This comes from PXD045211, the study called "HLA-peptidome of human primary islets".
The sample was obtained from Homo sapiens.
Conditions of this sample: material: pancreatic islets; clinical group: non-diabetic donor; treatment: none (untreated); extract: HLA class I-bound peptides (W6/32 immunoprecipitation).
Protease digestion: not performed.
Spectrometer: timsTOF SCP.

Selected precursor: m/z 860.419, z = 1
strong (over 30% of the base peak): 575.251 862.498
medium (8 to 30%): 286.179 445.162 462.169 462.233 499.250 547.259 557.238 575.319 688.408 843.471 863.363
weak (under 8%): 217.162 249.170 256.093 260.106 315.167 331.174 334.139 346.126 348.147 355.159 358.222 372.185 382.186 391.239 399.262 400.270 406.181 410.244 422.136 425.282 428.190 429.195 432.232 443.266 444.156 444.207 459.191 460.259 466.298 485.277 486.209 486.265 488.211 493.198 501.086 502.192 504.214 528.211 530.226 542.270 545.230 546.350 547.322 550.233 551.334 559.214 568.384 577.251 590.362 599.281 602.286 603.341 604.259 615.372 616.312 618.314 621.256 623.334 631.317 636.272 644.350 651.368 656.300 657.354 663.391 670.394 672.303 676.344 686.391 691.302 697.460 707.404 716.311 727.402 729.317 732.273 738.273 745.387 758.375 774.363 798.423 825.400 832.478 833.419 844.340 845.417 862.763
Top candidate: GMASDIPGL
Match confidence: 0.99
Runners-up: none in contention
Calculated monoisotopic mass: 859.4110 Da; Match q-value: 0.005; From protein: Golgi-specific brefeldin A-resistance guanine nucleotide exchange factor 1 (GBF1, Q92538); Position in protein: 637-645; Protein's organism: Homo sapiens; Measured neutral mass: 859.412 Da
Assignments:
b6: 575.251
y3: 286.179
b5: 462.169
a6: 547.259
b6-H2O: 557.238
b7: 672.303
b5-H2O: 444.156
b8: 729.317
b3: 260.106
y4: 399.262